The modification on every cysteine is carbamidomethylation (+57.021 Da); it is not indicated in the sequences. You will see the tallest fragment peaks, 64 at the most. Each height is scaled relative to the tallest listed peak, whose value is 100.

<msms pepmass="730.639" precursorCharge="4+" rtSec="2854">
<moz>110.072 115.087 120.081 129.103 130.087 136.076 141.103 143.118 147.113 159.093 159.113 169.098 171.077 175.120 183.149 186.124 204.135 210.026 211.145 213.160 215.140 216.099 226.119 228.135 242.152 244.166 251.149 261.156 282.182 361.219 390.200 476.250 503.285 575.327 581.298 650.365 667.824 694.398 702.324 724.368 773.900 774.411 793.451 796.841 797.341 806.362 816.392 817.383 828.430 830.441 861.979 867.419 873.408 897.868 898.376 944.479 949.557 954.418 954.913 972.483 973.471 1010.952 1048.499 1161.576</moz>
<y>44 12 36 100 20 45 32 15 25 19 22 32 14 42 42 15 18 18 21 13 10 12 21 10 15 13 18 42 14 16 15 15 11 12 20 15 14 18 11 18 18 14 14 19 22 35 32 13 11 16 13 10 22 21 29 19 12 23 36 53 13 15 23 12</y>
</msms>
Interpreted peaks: 110.072 is imm(H) | 175.120 is y1 | 216.099 is b3 | 228.135 is internal LGG | 361.219 is y3 | 476.250 is y4 | 575.327 is internal PQHLV | 581.298 is y11^2+ | 667.824 is b13^2+ | 724.368 is b14^2+ | 773.900 is b15^2+ | 793.451 is y15^2+ | 806.362 is y7 | 816.392 is b8 | 830.441 is b16^2+ | 861.979 is y16^2+ | 873.408 is b9 | 944.479 is a10 | 972.483 is b10 | 973.471 is y9-H2O | 1048.499 is y10 | 1161.576 is y11
Putative peptide: SAGSRIEDGVPQHLVLVLGGKSQDDVSR, firm
Modifications: none
Intensity explained: 34%
Bonds covered: 15 of 27
From protein: Collagen alpha-3(VI) chain (COL6A3, P12111)
Location: 1531-1558
Measured neutral mass: 2918.527 Da
Order not fixed by the main ion series: S1-G3, S4-D8, P11-Q12, G19-K21, S22-D24, V26-S27

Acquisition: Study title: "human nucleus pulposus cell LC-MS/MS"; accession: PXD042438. Material from Homo sapiens was analysed. Sample details: material: nucleus pulposus cells; extract: co-immunoprecipitate, SDS-PAGE in-gel digest. Protein cleavage by trypsin. Instrument: Q Exactive; fragmentation: HCD.